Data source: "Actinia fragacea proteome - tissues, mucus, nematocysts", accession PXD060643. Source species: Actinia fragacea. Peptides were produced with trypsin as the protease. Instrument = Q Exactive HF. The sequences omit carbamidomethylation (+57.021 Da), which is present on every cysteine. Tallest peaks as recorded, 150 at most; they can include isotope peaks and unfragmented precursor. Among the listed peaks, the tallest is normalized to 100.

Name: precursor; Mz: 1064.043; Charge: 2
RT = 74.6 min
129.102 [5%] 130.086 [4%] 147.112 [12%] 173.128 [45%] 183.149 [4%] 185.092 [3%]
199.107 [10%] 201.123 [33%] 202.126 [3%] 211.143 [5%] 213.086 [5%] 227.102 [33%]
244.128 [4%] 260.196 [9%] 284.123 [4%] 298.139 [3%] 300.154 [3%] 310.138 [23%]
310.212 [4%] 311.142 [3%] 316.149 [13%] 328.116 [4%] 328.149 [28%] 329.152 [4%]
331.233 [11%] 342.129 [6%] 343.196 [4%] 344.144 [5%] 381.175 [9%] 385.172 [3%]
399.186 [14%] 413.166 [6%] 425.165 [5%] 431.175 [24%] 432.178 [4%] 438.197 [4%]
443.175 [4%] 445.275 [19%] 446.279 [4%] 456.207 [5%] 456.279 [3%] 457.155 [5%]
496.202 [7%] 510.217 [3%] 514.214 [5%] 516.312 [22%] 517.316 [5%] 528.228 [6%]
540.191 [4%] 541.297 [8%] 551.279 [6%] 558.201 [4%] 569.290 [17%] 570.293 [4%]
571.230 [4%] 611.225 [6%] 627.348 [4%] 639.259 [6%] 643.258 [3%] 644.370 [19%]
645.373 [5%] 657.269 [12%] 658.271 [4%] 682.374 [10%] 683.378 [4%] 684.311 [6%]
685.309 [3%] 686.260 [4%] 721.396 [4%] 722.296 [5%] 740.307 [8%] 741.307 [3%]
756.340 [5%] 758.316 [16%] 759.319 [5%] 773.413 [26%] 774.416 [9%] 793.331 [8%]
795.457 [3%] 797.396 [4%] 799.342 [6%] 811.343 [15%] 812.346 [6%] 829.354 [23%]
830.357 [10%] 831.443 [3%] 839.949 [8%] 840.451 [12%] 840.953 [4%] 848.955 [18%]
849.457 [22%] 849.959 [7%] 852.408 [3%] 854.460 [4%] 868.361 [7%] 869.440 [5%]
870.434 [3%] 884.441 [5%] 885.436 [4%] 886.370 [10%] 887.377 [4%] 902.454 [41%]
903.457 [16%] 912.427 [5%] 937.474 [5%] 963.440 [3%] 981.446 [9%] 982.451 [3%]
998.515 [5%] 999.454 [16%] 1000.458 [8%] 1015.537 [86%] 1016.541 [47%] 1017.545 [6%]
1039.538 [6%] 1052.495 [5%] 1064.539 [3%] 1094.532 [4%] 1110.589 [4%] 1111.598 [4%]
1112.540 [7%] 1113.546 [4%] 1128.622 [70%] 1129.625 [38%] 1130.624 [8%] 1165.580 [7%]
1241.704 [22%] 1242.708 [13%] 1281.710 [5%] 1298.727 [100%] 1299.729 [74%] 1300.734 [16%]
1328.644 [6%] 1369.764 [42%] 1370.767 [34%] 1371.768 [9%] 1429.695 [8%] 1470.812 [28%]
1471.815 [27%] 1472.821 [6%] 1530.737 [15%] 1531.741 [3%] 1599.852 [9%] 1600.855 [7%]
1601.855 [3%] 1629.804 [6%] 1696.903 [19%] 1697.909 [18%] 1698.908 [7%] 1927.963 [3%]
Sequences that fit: {"SLDDPETAGLILEEQANALK": "99%"}
Elemental formula: C91H151N23O35 | Calculated mass: 2126.0743 Da | Share of listed intensity explained: 85% | Protein match: MAGUK p55 subfamily member 6-like isoform X1 (LOC116295784, A0A6P8HW41) | Protein positions: 22-41 | Observed mass: 2126.071 Da
Ions assigned: 1298.73 (y12), 1015.54 (y9), 1299.73 (y12 isotope), 1128.62 (y10), 1016.54 (y9 isotope), 173.13 (a2), 1369.76 (y13), 902.45 (y8), 1129.63 (y10 isotope), 1370.77 (y13 isotope), 227.10 (internal PE), 201.12 (b2), 1470.81 (y14), 328.15 (internal PET), 1471.82 (y14 isotope), 773.41 (y7), 431.18 (b4), 310.14 (internal PET-H2O), 829.35 (b8), 516.31 (y5), 1241.70 (y11), 849.46 (y16^2+ isotope), 445.28 (y4), 1696.90 (y16), 644.37 (y6), 848.96 (y16^2+), 1697.91 (y16 isotope), 569.29 (internal PETAGL), 758.32 (b7), 903.46 (y8 isotope), 1300.73 (y12 2nd isotope), 999.45 (b10), 811.34 (b8-H2O), 399.19 (internal PETA), 1242.71 (y11 isotope), 316.15 (b3), 657.27 (b6), 840.45 (y16-H2O^2+ isotope), 147.11 (y1), 331.23 (y3), 830.36 (b8 isotope), 199.11 (internal PE-CO), 886.37 (b9), 774.42 (y7 isotope), 260.20 (y2), 1371.77 (y13 2nd isotope), 981.45 (b10-H2O), 1599.85 (y15), 1130.62 (y10 2nd isotope), 1000.46 (b10 isotope), 839.95 (y16-H2O^2+), 740.31 (b7-H2O), 849.96 (y16^2+ 2nd isotope), 1600.86 (y15 isotope), 1112.54 (b11), 868.36 (b9-H2O), 1698.91 (y16 2nd isotope), 1472.82 (y14 2nd isotope), 1017.55 (y9 2nd isotope), 528.23 (b5), 639.26 (b6-H2O), 812.35 (b8-H2O isotope), 342.13 (internal DPE), 413.17 (b4-H2O), 213.09 (internal DP), 457.16 (internal DDPE), 456.21 (internal PETAG), 884.44 (y8-H2O), 1281.71 (y12-NH3), 344.14 (internal LDD), 517.32 (y5 isotope), 998.52 (y9-NH3), 645.37 (y6 isotope), 759.32 (b7 isotope), 129.10 (y1-H2O), 432.18 (b4 isotope), 627.35 (y6-NH3), 130.09 (y1-NH3), 1111.60 (y10-NH3), 443.18 (internal DPET), 887.38 (b9 isotope), 570.29 (internal PETAGL isotope), 329.15 (internal PET isotope), 840.95 (y16-H2O^2+ 2nd isotope), 1113.55 (b11 isotope), 1094.53 (b11-H2O), 658.27 (b6 isotope), 446.28 (y4 isotope), 343.20 (internal TAGL), 510.22 (b5-H2O), 185.09 (internal DP-CO), 202.13 (b2 isotope), 298.14 (b3-H2O), 311.14 (internal PET-H2O isotope), 741.31 (b7-H2O isotope), 982.45 (b10-H2O isotope), 1601.86 (y15 2nd isotope)